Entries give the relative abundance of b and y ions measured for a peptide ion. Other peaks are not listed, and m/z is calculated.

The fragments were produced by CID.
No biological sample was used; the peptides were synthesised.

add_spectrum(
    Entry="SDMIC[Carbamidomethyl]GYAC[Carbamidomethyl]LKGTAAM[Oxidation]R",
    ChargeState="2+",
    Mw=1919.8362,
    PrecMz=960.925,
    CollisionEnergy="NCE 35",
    peaks=[
    (334.107, 6.2, "b_3"),
    (565.276, 12.5, "y_5"),
    (607.221, 12.5, "b_5"),
    (622.298, 56.2, "y_6"),
    (737.834, 25.0, "y_13++"),
    (750.393, 25.0, "y_7"),
    (794.376, 18.8, "y_14++"),
    (800.352, 12.5, "b_15++"),
    (827.306, 37.5, "b_7"),
    (859.896, 100.0, "y_15++"),
    (863.477, 18.8, "y_8"),
    (873.870, 6.2, "b_16++"),
    (898.343, 18.8, "b_8"),
    (917.409, 31.2, "y_16++"),
    (1023.507, 37.5, "y_9"),
    (1058.374, 6.2, "b_9"),
    (1094.545, 37.5, "y_10"),
    (1171.458, 25.0, "b_10"),
    (1257.608, 12.5, "y_11"),
    (1299.553, 12.5, "b_11"),
    (1314.629, 18.8, "y_12"),
    (1457.622, 12.5, "b_13"),
    (1474.660, 18.8, "y_13"),
    (1746.732, 18.8, "b_16")
]
)

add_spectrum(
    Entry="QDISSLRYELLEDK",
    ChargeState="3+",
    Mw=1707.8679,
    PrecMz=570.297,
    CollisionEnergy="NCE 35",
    peaks=[
    (244.093, 5.3, "b_2"),
    (252.637, 2.6, "y_4++"),
    (262.140, 29.0, "y_2"),
    (357.177, 5.3, "b_3"),
    (373.700, 2.6, "y_6++"),
    (391.182, 7.9, "y_3"),
    (444.209, 5.3, "b_4"),
    (482.248, 2.6, "b_8++"),
    (504.266, 18.4, "y_4"),
    (533.282, 18.4, "y_8++"),
    (546.770, 2.6, "b_9++"),
    (589.824, 13.2, "y_9++"),
    (617.350, 18.4, "y_5"),
    (633.340, 47.4, "y_10++"),
    (676.856, 100.0, "y_11++"),
    (724.375, 10.5, "b_12++"),
    (733.398, 47.4, "y_12++"),
    (746.393, 5.3, "y_6"),
    (781.888, 7.9, "b_13++"),
    (790.912, 10.5, "y_13++"),
    (909.456, 7.9, "y_7")
]
)

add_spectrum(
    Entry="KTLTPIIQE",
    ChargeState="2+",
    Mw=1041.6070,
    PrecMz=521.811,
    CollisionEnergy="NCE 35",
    peaks=[
    (148.060, 3.0, "y_1"),
    (230.150, 2.0, "b_2"),
    (271.171, 2.0, "b_5++"),
    (276.119, 38.0, "y_2"),
    (327.713, 1.0, "b_6++"),
    (343.234, 12.0, "b_3"),
    (384.255, 14.0, "b_7++"),
    (389.203, 23.0, "y_3"),
    (444.282, 94.0, "b_4"),
    (448.284, 32.0, "b_8++"),
    (502.287, 2.0, "y_4"),
    (541.334, 1.0, "b_5"),
    (599.340, 100.0, "y_5"),
    (654.419, 48.0, "b_6"),
    (700.388, 15.0, "y_6"),
    (767.503, 95.0, "b_7"),
    (813.472, 2.0, "y_7"),
    (895.561, 63.0, "b_8")
]
)

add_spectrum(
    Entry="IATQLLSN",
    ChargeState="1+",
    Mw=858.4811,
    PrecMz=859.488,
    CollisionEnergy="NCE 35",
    peaks=[
    (414.235, 9.0, "b_4"),
    (446.261, 4.0, "y_4"),
    (527.319, 51.0, "b_5"),
    (574.320, 9.0, "y_5"),
    (640.403, 100.0, "b_6"),
    (675.367, 18.0, "y_6"),
    (727.435, 28.0, "b_7"),
    (746.404, 4.0, "y_7")
]
)

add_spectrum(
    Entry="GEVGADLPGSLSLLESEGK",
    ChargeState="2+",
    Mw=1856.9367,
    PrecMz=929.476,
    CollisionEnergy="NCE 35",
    peaks=[
    (343.161, 2.0, "b_4"),
    (414.198, 2.0, "b_5"),
    (420.209, 4.0, "y_4"),
    (529.225, 4.0, "b_6"),
    (549.251, 4.0, "y_5"),
    (608.825, 2.0, "y_12++"),
    (642.309, 24.0, "b_7"),
    (662.336, 9.0, "y_6"),
    (665.367, 2.0, "y_13++"),
    (739.362, 1.0, "b_8"),
    (775.420, 4.0, "y_7"),
    (786.909, 5.0, "y_16++"),
    (796.384, 1.0, "b_9"),
    (836.444, 11.0, "y_17++"),
    (862.452, 10.0, "y_8"),
    (883.416, 4.0, "b_10"),
    (975.536, 6.0, "y_9"),
    (996.500, 3.0, "b_11"),
    (1062.568, 4.0, "y_10"),
    (1083.532, 2.0, "b_12"),
    (1119.589, 5.0, "y_11"),
    (1196.616, 5.0, "b_13"),
    (1216.642, 100.0, "y_12"),
    (1309.700, 3.0, "b_14"),
    (1329.726, 12.0, "y_13"),
    (1438.742, 4.0, "b_15"),
    (1444.753, 6.0, "y_14"),
    (1515.790, 1.0, "y_15"),
    (1654.817, 2.0, "b_17")
]
)

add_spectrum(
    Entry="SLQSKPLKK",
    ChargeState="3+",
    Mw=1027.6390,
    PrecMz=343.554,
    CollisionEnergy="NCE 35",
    peaks=[
    (147.113, 4.0, "y_1"),
    (201.123, 24.0, "b_2"),
    (243.176, 5.0, "y_4++"),
    (272.658, 5.0, "b_5++"),
    (307.223, 2.0, "y_5++"),
    (329.182, 3.0, "b_3"),
    (350.739, 7.0, "y_6++"),
    (377.727, 7.0, "b_7++"),
    (388.292, 2.0, "y_3"),
    (414.769, 100.0, "y_7++"),
    (441.774, 16.0, "b_8++"),
    (471.311, 10.0, "y_8++"),
    (485.345, 12.0, "y_4")
]
)

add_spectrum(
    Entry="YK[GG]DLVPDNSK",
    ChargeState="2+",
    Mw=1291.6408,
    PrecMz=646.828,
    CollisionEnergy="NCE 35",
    peaks=[
    (348.188, 5.0, "y_3"),
    (406.208, 9.0, "b_2"),
    (463.215, 2.0, "y_4"),
    (521.235, 8.0, "b_3"),
    (560.267, 100.0, "y_5"),
    (565.296, 3.0, "y_9++"),
    (634.320, 6.0, "b_4"),
    (659.336, 9.0, "y_6"),
    (733.388, 62.0, "b_5"),
    (772.420, 8.0, "y_7"),
    (887.447, 29.0, "y_8"),
    (945.468, 2.0, "b_7")
]
)

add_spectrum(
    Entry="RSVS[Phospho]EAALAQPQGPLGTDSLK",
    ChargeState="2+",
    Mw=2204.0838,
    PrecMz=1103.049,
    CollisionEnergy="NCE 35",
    peaks=[
    (343.209, 2.0, "b_3"),
    (347.229, 16.0, "y_3"),
    (462.256, 6.0, "y_4"),
    (510.207, 14.0, "b_4"),
    (547.255, 2.0, "b_10++"),
    (556.801, 1.0, "y_11++"),
    (563.304, 6.0, "y_5"),
    (595.782, 3.0, "b_11++"),
    (620.325, 17.0, "y_6"),
    (620.830, 7.0, "y_12++"),
    (639.250, 7.0, "b_5"),
    (656.349, 10.0, "y_13++"),
    (659.811, 1.0, "b_12++"),
    (688.322, 4.0, "b_13++"),
    (710.287, 12.0, "b_6"),
    (712.891, 5.0, "y_14++"),
    (733.409, 4.0, "y_7"),
    (748.409, 6.0, "y_15++"),
    (781.324, 25.0, "b_7"),
    (783.928, 3.0, "y_16++"),
    (793.390, 4.0, "b_15++"),
    (821.901, 8.0, "b_16++"),
    (830.462, 24.0, "y_8"),
    (848.449, 7.0, "y_17++"),
    (872.425, 6.0, "b_17++"),
    (887.483, 42.0, "y_9"),
    (894.408, 39.0, "b_8"),
    (931.948, 8.0, "y_18++"),
    (965.445, 45.0, "b_9"),
    (973.454, 4.0, "b_19++"),
    (981.483, 23.0, "y_19++"),
    (1015.542, 6.0, "y_10"),
    (1024.999, 5.0, "y_20++"),
    (1029.996, 12.0, "b_20++"),
    (1093.504, 13.0, "b_10"),
    (1112.595, 100.0, "y_11"),
    (1190.557, 3.0, "b_11"),
    (1240.653, 28.0, "y_12"),
    (1311.690, 57.0, "y_13"),
    (1318.615, 16.0, "b_12"),
    (1375.637, 7.0, "b_13"),
    (1424.774, 31.0, "y_14"),
    (1472.689, 1.0, "b_14"),
    (1495.812, 22.0, "y_15"),
    (1566.849, 14.0, "y_16"),
    (1585.773, 8.0, "b_15"),
    (1695.891, 11.0, "y_17"),
    (1743.843, 2.0, "b_17"),
    (1858.870, 11.0, "b_18"),
    (1862.890, 3.0, "y_18"),
    (1945.901, 1.0, "b_19"),
    (1961.958, 4.0, "y_19")
]
)

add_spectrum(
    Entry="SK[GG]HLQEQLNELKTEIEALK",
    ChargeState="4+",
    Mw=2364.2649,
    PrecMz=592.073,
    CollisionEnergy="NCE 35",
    peaks=[
    (234.122, 2.0, "b_3++"),
    (260.197, 3.0, "y_2"),
    (279.812, 1.0, "b_6+++"),
    (290.664, 2.0, "b_4++"),
    (311.187, 2.0, "y_8+++"),
    (322.498, 2.0, "b_7+++"),
    (330.177, 4.0, "b_2"),
    (331.234, 6.0, "y_3"),
    (351.705, 2.0, "y_6++"),
    (354.693, 11.0, "b_5++"),
    (391.896, 4.0, "y_10+++"),
    (398.207, 2.0, "b_9+++"),
    (402.229, 9.0, "y_7++"),
    (419.214, 9.0, "b_6++"),
    (429.910, 2.0, "y_11+++"),
    (441.221, 3.0, "b_10+++"),
    (460.277, 8.0, "y_4"),
    (466.277, 16.0, "y_8++"),
    (467.236, 10.0, "b_3"),
    (478.916, 8.0, "b_11+++"),
    (483.244, 20.0, "b_7++"),
    (510.291, 9.0, "y_13+++"),
    (521.614, 5.0, "b_12+++"),
    (522.819, 41.0, "y_9++"),
    (539.786, 19.0, "b_8++"),
    (553.305, 9.0, "y_14+++"),
    (573.361, 100.0, "y_5"),
    (580.320, 35.0, "b_4"),
    (595.991, 3.0, "y_15+++"),
    (596.807, 1.0, "b_9++"),
    (598.311, 3.0, "b_14+++"),
    (633.686, 16.0, "y_16+++"),
    (636.006, 13.0, "b_15+++"),
    (644.361, 52.0, "y_11++"),
    (661.328, 33.0, "b_10++"),
    (679.372, 60.0, "y_17+++"),
    (700.903, 59.0, "y_12++"),
    (702.403, 33.0, "y_6"),
    (708.379, 12.0, "b_5"),
    (717.870, 52.0, "b_11++"),
    (740.394, 6.0, "b_18+++"),
    (764.933, 32.0, "y_13++"),
    (781.918, 10.0, "b_12++"),
    (803.451, 31.0, "y_7"),
    (829.454, 49.0, "y_14++"),
    (832.442, 5.0, "b_13++"),
    (837.421, 9.0, "b_6"),
    (893.483, 9.0, "y_15++"),
    (896.963, 6.0, "b_14++"),
    (931.546, 7.0, "y_8"),
    (950.025, 2.0, "y_16++"),
    (953.505, 3.0, "b_15++"),
    (965.480, 3.0, "b_7"),
    (1018.026, 6.0, "b_16++"),
    (1044.630, 3.0, "y_9"),
    (1053.545, 7.0, "b_17++"),
    (1078.564, 1.0, "b_8")
]
)

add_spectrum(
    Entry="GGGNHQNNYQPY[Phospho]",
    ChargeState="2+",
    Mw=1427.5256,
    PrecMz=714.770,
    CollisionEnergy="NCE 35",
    peaks=[
    (359.100, 74.0, "y_2"),
    (487.159, 3.0, "y_3"),
    (584.250, 1.0, "b_11++"),
    (650.222, 1.0, "y_4"),
    (657.749, 2.0, "y_10++"),
    (665.275, 3.0, "b_7"),
    (779.318, 1.0, "b_8"),
    (942.381, 9.0, "b_9"),
    (1070.440, 100.0, "b_10")
]
)

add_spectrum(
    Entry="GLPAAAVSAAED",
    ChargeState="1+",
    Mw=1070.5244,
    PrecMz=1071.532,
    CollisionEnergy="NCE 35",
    peaks=[
    (410.240, 11.0, "b_5"),
    (481.277, 8.0, "b_6"),
    (492.194, 2.0, "y_5"),
    (580.345, 28.0, "b_7"),
    (591.262, 5.0, "y_6"),
    (662.299, 4.0, "y_7"),
    (667.377, 12.0, "b_8"),
    (733.336, 3.0, "y_8"),
    (738.414, 31.0, "b_9"),
    (804.373, 1.0, "y_9"),
    (809.452, 57.0, "b_10"),
    (901.426, 43.0, "y_10"),
    (938.494, 100.0, "b_11")
]
)

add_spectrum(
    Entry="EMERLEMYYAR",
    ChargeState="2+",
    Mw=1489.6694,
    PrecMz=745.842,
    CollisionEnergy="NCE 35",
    peaks=[
    (246.156, 4.0, "y_2"),
    (261.090, 3.0, "b_2"),
    (390.133, 1.0, "b_3"),
    (409.219, 13.0, "y_3"),
    (541.736, 2.0, "b_8++"),
    (546.234, 17.0, "b_4"),
    (551.279, 100.0, "y_8++"),
    (572.283, 27.0, "y_4"),
    (615.800, 7.0, "y_9++"),
    (623.268, 2.0, "b_9++"),
    (659.318, 13.0, "b_5"),
    (681.321, 94.0, "y_10++"),
    (703.323, 99.0, "y_5"),
    (788.361, 41.0, "b_6"),
    (832.366, 47.0, "y_6"),
    (919.401, 15.0, "b_7"),
    (945.450, 59.0, "y_7"),
    (1082.464, 31.0, "b_8"),
    (1245.528, 17.0, "b_9"),
    (1316.565, 32.0, "b_10")
]
)